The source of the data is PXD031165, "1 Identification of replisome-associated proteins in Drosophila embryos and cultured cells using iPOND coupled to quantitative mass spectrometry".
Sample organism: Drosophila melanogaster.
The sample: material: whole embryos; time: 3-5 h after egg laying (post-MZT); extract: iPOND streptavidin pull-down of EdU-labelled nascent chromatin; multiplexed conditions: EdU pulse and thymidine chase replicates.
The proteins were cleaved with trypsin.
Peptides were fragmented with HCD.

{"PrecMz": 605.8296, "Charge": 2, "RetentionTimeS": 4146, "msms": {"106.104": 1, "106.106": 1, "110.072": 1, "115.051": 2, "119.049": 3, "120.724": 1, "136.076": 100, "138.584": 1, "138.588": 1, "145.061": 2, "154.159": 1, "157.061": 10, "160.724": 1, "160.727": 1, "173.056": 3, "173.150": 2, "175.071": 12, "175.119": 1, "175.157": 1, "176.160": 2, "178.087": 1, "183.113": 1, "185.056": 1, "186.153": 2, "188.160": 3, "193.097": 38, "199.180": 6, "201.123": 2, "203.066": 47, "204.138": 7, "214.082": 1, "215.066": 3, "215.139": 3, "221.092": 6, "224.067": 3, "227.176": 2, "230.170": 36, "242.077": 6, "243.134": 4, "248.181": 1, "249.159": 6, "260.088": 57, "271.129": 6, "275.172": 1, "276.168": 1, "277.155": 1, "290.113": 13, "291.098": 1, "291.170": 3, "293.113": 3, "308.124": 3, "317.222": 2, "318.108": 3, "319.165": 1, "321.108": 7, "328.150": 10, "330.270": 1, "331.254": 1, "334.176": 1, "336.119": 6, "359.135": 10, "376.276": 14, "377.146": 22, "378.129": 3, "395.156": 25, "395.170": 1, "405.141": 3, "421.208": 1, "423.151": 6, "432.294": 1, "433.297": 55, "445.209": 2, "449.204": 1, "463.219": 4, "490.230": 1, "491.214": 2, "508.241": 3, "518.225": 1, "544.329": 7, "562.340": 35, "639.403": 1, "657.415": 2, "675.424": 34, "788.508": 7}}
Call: SDGYILEGK(+229.16)
Confidence: near certain, 99%
Elemental formula: C51[13C]4H88N11[15N]O18 | Theoretical neutral mass: 1209.6444 Da | Error: +0.2 ppm | Bond coverage: 7 of 8
Ion assignments: 376.276 = y1, 433.297 = y2, 562.340 = y3, 675.424 = y4, 788.508 = y5, 203.066 = b2, 260.088 = b3, 423.151 = b4, 544.329 = y3-18, 657.415 = y4-18, 185.056 = b2-18, 242.077 = b3-18, 405.141 = b4-18, 518.225 = b5-18, 175.071 = a2, 395.156 = a4, 145.061 = DG-28 internal, 173.056 = DG internal, 193.097 = GY-28 internal, 199.180 = IL-28 internal, 215.139 = LE-28 internal, 221.092 = GY internal, 227.176 = IL internal, 243.134 = LE internal, 249.159 = YI-28 internal, 277.155 = YI internal, 334.176 = GYI internal, 336.119 = DGY internal, 449.204 = DGYI internal, 136.076 = immonium Y, 230.170 = cleaved tag